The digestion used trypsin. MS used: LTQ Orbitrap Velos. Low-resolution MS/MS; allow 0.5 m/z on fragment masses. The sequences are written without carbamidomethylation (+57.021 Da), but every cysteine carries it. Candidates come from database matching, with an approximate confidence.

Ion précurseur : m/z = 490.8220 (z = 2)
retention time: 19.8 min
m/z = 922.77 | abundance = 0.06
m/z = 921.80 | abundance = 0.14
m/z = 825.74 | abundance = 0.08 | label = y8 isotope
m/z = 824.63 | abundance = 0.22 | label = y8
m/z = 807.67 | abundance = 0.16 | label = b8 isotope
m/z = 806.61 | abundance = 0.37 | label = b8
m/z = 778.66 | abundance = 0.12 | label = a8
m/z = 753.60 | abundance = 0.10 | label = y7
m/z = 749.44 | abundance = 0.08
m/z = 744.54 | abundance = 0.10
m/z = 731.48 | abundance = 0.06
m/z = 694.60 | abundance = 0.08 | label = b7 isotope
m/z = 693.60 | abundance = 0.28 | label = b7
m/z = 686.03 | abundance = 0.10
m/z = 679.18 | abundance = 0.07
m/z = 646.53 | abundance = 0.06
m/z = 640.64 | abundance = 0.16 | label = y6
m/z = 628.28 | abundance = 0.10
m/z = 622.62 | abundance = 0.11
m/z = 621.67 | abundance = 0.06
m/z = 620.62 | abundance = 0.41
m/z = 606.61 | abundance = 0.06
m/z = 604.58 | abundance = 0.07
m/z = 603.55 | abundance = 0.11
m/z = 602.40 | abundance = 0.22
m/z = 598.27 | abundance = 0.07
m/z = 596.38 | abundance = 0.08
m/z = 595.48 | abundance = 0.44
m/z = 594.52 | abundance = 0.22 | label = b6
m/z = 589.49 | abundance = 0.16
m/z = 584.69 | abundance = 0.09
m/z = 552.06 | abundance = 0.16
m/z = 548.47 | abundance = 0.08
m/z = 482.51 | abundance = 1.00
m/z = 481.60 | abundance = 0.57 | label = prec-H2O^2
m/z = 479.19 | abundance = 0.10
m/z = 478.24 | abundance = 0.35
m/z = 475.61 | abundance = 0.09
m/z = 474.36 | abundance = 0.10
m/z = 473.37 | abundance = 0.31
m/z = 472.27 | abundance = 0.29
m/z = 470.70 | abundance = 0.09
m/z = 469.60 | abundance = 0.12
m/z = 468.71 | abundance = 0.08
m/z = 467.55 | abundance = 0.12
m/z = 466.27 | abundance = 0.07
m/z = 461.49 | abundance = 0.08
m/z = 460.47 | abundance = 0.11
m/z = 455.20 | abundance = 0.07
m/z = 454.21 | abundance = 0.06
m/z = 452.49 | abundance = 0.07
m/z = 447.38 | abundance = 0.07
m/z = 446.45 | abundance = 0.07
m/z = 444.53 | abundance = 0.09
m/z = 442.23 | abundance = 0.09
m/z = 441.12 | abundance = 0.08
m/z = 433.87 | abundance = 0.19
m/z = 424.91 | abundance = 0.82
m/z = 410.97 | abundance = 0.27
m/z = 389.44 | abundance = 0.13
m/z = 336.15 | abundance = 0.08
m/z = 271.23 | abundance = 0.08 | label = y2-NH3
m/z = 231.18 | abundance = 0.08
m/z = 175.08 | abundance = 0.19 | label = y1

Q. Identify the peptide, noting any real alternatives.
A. RALPGVVLR
ID confidence: high